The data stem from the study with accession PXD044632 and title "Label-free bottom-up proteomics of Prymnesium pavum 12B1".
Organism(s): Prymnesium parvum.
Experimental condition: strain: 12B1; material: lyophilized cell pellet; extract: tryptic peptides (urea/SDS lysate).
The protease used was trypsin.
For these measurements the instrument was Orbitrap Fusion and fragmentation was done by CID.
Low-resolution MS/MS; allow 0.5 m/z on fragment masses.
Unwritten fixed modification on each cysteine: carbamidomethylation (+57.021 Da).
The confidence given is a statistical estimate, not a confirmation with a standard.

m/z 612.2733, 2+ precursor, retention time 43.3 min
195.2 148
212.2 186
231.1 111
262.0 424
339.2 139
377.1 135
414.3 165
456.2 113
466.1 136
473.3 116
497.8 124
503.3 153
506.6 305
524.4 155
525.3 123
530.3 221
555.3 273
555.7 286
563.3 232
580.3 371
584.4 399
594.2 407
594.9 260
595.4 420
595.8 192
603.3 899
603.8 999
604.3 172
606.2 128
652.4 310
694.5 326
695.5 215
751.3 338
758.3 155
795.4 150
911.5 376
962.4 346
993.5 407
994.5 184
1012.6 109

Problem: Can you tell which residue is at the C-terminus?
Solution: Arginine, symbol R.

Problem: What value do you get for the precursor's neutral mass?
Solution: Using (m/z − 1.00728) × 2, the mass is 1222.532 Da.

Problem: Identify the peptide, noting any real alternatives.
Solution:
- NPTCVQFDSR: confident

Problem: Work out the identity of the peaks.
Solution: 195.2 b2-NH3 | 212.2 b2 | 262.0 y2 | 377.1 y3 | 456.2 b4-NH3 | 473.3 b4 | 506.6 y8 2+ | 524.4 y4 | 555.3 b5-NH3 or y9 2+ | 603.3 prec-H2O 2+ | 652.4 y5 | 751.3 y6 | 911.5 y7 | 962.4 b8 | 1012.6 y8

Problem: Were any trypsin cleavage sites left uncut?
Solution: None present.

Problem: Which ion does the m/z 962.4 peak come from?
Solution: The peak at m/z 962.4 belongs to b8, i.e. the first 8 residues (NPTCVQFD), charge 1+.

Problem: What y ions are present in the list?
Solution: y2, y3, y4, y5, y6, y7 and y8.

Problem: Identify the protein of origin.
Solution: Dynein-1, subspecies f (AB1Y20_002408, A0AB34JBM8), residues 1266 to 1275.